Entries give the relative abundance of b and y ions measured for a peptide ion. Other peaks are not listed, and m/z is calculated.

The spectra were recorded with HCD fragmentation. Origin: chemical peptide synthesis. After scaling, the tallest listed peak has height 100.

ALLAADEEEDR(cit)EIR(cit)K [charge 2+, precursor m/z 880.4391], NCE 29
298.213  100% <b3>, 185.128  99% <b2>, 369.250  41% <b4>, 304.198  35% <y2>, 147.113  30% <y1>
546.325  23% <y4>, 440.287  14% <b5>, 417.282  9% <y3>, 703.410  8% <y5>, 1076.522  8% <y8>
818.437  7% <y6>, 947.479  7% <y7>, 1391.629  7% <y11>, 1205.564  6% <y9>, 1320.591  6% <y10>
555.314  5% <b6>

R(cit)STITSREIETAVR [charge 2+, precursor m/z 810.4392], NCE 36
175.119  100% <y1>, 446.272  64% <y4>, 817.441  36% <y7>, 688.399  31% <y6>, 731.897  30% <y13 2+>
1445.759  22% <b13>, 1174.606  17% <b10>, 575.315  15% <y5>, 345.224  6% <y3>, 346.172  6% <b3>
530.791  6% <y9 2+>, 637.857  5% <y11 2+>, 1275.654  5% <b11>, 1346.691  5% <b12>, 245.124  4% <b2>
723.383  4% <b13 2+>, 1045.564  4% <b9>, 274.187  3% <y2>, 932.480  3% <b8>

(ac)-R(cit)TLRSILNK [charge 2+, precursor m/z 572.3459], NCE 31
261.156  100% <y2>, 883.536  85% <b7>, 770.452  70% <b6>, 147.113  49% <y1>, 374.240  35% <y3>
657.368  33% <b5>, 997.579  31% <b8>, 574.356  21% <y5>, 570.336  16% <b4>, 329.188  5% <b5 2+>
487.324  4% <y4>